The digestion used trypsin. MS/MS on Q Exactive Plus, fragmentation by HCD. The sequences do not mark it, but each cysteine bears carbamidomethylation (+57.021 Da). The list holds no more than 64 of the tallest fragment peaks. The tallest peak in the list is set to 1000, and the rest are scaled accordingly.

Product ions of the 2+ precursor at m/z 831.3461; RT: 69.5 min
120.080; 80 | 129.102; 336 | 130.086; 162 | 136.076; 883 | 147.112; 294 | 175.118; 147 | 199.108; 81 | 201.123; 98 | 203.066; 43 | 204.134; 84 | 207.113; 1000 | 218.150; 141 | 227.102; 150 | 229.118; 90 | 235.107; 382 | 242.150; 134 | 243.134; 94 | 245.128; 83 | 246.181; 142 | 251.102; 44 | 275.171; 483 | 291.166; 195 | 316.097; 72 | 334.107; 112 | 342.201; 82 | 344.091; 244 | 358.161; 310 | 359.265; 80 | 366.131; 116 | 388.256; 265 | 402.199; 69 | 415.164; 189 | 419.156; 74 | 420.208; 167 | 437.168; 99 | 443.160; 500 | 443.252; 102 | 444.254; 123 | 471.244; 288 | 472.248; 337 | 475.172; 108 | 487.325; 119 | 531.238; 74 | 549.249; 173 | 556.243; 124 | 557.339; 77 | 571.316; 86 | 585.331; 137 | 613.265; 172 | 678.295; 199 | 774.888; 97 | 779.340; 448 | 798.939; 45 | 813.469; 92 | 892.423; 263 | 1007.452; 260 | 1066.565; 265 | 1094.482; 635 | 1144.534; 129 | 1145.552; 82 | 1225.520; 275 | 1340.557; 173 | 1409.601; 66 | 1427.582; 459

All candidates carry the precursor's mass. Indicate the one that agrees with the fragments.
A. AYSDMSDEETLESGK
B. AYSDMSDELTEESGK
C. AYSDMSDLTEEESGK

Answer: C

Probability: 0.99
Assignments: 129.102 is y1-H2O | 130.086 is y1-NH3 | 136.076 is immonium Y | 147.112 is y1 | 201.123 is internal DL-CO | 203.066 is internal SD | 204.134 is y2 | 207.113 is a2 | 229.118 is internal DL | 235.107 is b2 | 251.102 is internal YS | 291.166 is y3 | 316.097 is internal SDM-H2O | 334.107 is internal SDM | 366.131 is internal YSD | 402.199 is y4-H2O | 419.156 is b4-H2O | 420.208 is y4 | 437.168 is b4 | 531.238 is y5-H2O | 549.249 is y5 | 613.265 is y11²⁺ | 678.295 is y6 | 779.340 is y7 | 892.423 is y8 | 1007.452 is y9 | 1094.482 is y10 | 1225.520 is y11 | 1340.557 is y12 | 1427.582 is y13